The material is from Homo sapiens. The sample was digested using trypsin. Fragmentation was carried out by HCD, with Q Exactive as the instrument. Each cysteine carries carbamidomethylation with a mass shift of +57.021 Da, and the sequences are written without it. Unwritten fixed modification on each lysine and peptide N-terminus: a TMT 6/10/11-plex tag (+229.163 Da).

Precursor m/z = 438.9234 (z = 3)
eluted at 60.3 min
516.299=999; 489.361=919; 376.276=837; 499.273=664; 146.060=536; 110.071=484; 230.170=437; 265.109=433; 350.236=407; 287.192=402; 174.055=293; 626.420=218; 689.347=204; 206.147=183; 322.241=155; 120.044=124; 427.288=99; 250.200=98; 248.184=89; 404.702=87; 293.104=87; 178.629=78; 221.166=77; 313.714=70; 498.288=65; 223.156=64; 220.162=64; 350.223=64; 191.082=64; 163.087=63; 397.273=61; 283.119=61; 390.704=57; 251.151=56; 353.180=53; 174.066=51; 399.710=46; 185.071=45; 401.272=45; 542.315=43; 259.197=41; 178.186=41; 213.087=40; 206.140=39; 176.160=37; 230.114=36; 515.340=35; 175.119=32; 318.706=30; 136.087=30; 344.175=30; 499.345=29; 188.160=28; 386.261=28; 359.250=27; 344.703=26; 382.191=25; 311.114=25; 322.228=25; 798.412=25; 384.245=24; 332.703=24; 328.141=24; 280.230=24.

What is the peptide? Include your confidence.
GPDW[Trp->Kynurenin]HLK (fairly confident, 90%)

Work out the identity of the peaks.
immonium H (110.071); internal PD (213.087); internal HL-CO (223.156); whole tag (230.170); internal HL (251.151); a1+ (259.197); b1+ (287.192); y3++ (313.714); internal W[Trp->Kynurenin]H (328.141); y1-NH3+ (359.250); y1+ (376.276); b2+ (384.245); b5-H2O++ (404.702); y2+ (489.361); b3+ (499.273); y3+ (626.420); b4+ (689.347)